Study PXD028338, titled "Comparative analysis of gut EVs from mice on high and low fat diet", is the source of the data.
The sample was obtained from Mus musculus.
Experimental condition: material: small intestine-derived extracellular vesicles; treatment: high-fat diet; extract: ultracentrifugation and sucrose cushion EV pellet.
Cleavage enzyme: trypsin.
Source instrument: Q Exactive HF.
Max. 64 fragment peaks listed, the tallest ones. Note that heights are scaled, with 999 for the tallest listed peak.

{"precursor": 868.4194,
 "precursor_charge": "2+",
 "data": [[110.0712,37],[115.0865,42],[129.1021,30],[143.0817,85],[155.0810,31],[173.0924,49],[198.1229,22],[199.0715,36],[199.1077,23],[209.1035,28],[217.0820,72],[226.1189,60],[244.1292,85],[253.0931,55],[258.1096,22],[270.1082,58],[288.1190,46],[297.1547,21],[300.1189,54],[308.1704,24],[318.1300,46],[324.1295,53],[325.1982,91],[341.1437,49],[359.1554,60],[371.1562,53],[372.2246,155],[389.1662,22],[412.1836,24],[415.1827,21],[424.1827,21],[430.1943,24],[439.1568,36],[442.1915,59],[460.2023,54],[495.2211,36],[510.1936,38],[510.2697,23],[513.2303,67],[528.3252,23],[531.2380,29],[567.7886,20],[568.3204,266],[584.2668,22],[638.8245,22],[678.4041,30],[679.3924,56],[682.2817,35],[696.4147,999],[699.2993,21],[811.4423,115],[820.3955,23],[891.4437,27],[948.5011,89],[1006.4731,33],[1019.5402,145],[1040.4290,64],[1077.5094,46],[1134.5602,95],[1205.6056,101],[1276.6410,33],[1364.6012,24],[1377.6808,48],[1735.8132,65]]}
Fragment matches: imm(H) at 110.0712; a2 at 115.0865; y1-18 at 129.1021; b2 at 143.0817; internal PG at 155.0810; internal AT at 173.0924; internal TD-18 at 199.0715; internal AH at 209.1035; internal TD at 217.0820; b3-18 at 226.1189; b3 at 244.1292; internal HD at 253.0931; internal AAD at 258.1096; internal ATD-18 at 270.1082; internal ATD at 288.1190; internal TDT-18 at 300.1189; internal TDT at 318.1300; internal DAH at 324.1295; internal PAR at 325.1982; b4-18 at 341.1437; b4 at 359.1554; y4 at 372.2246; internal ATDT at 389.1662; internal DAHD at 439.1568; b5-18 at 442.1915; b5 at 460.2023; y10^2 at 510.2697; b6-18 at 513.2303; y5 at 528.3252; b6 at 531.2380; y11^2 at 567.7886; b7-18 at 584.2668; y13^2 at 638.8245; y7-17 at 679.3924; y7 at 696.4147; b8-18 at 699.2993; y8 at 811.4423; y9 at 948.5011; y10 at 1019.5402; b11 at 1040.4290; y11 at 1134.5602; y12 at 1205.6056; y13 at 1276.6410; y14 at 1377.6808
ID: AATDTAADAHDPARPGAK (near certain, 99%)
Calculated monoisotopic mass: 1734.8285 Da; Bonds covered: 12 of 17; Taxon: Bos taurus; Neutral mass: 1734.824 Da; Cleavage: one end was not made by the enzyme; Residues whose order the peaks leave open: P12-A13, P15-K18